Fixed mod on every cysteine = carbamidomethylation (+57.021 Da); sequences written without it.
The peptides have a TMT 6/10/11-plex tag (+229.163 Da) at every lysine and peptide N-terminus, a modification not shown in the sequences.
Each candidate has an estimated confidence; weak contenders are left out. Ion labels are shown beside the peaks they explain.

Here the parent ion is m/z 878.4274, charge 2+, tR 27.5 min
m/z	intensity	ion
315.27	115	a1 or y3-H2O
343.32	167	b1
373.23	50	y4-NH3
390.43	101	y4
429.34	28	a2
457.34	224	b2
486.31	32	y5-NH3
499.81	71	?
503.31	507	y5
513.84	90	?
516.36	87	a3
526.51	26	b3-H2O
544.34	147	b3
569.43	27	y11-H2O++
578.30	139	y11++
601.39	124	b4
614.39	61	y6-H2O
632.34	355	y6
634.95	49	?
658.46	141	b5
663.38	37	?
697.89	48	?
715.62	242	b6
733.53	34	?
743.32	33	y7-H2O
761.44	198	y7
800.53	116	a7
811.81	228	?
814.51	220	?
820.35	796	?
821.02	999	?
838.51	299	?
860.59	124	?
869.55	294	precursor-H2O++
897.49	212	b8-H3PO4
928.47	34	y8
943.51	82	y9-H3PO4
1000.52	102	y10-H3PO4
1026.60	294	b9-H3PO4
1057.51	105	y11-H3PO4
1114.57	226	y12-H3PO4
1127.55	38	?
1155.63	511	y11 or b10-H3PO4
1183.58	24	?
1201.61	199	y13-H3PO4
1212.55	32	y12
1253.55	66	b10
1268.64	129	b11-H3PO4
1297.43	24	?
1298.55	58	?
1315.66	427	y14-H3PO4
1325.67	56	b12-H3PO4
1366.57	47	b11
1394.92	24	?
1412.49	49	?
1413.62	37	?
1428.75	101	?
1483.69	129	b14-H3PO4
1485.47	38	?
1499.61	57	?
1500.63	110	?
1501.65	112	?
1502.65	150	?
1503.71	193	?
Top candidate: LNSGGGLS[+79.9663]EELGSAR
Confidence: almost certain
Alternatives: nothing close
PTMs: phosphorylation on S8
Formula: C66[13C]4H120N20[15N]O29P
Monoisotopic mass: 1754.8403 Da
Precursor mass error: -0.0 ppm
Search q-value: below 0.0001
Protein: Histone-lysine N-methyltransferase EHMT2 (EHMT2, Q96KQ7)
Species: Homo sapiens
Observed mass: 1754.840 Da

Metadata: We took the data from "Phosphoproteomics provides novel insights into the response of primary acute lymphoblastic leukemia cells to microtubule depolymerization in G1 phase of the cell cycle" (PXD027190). Sample source (organism): Homo sapiens. The proteins had been digested by trypsin. For these measurements the instrument was Orbitrap Fusion Lumos. Fragment m/z values are accurate only to about 0.5.